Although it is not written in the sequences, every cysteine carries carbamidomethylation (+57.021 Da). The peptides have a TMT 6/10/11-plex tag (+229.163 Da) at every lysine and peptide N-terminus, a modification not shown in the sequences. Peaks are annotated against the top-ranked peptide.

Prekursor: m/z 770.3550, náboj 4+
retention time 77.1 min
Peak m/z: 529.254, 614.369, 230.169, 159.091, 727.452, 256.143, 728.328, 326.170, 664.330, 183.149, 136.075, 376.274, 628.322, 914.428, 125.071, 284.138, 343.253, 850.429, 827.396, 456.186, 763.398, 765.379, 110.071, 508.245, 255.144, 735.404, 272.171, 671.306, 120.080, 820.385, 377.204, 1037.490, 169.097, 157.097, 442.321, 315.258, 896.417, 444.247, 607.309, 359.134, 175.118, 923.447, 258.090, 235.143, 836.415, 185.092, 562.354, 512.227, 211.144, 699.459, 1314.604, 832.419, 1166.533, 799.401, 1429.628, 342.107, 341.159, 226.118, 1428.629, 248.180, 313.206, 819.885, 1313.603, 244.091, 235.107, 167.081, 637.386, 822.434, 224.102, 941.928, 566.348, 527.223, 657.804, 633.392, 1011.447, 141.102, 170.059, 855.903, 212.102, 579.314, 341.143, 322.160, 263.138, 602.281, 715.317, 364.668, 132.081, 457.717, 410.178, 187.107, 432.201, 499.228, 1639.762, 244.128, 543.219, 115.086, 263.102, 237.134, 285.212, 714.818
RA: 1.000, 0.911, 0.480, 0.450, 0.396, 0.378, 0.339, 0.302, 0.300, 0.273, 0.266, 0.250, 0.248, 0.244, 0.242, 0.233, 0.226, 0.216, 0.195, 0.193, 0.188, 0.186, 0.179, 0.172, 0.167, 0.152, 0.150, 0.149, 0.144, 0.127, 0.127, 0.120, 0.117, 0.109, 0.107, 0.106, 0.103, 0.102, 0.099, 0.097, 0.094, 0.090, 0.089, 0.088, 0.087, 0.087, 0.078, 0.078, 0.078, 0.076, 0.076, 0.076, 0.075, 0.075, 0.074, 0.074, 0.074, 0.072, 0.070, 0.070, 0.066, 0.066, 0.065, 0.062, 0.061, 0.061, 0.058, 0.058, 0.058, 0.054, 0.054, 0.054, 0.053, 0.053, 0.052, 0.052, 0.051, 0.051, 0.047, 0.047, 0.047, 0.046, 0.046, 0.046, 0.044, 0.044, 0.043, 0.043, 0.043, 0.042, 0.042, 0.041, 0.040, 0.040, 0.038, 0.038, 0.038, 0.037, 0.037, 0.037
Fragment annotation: imm(H) 110.071, imm(F) 120.080, imm(Y) 136.075, imm(W) 159.091, y1 175.118, int GVS-H2O 226.118, tag ion 230.169, int GDA 244.091, int GVS 244.128, y2-NH3 255.144, y2 272.171, int PID 326.170, int GDAP 341.143, int PWG 341.159, int WGD 359.134, b1 377.204, int NSAH 410.178, y3 432.201, b2-CH4SO 444.247, int PWGD 456.186, b2 508.245, y4-NH3 512.227, int PWGDA 527.223, y4 529.254, int PIDFE 602.281, b3-CH4SO 607.309, y5 628.322, b4-CH4SO 664.330, b3 671.306, y12++ 714.818, y12++ M+1 715.317, b4 728.328, b5-CH4SO 763.398, y6 765.379, a5 799.401, y14++ 819.885, y14++ M+1 820.385, b5 827.396, y7 836.415, b6-CH4SO 850.429, b6-H2O 896.417, b6 914.428, y8 923.447, y9 1037.490, y10 1166.533, y11 1313.603, y11 M+1 1314.604, y12 1428.629, y12 M+1 1429.628
Candidates:
1. M(+15.99)MYGVSPWGDAPIDFENSAHVPCPR [probable, 95%]
PTMs: oxidation on M1
Calculated mass: 3077.4037 Da
Intensity explained: 58%
Backbone bonds with an ion: 19 of 24
Measured neutral mass: 3077.391 Da

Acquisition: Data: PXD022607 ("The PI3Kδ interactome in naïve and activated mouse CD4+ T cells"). This sample is of Mus musculus origin. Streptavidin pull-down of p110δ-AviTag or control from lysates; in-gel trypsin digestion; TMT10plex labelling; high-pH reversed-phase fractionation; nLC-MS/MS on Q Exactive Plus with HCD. The sample: material: CD4+ T cell blasts; extract: streptavidin affinity purification; mixed: p110δ-AviTag vs control pull-down, unstimulated vs TCR-stimulated. Proteolytic enzyme: trypsin. MS2 spectra: HCD, acquired on Q Exactive Plus.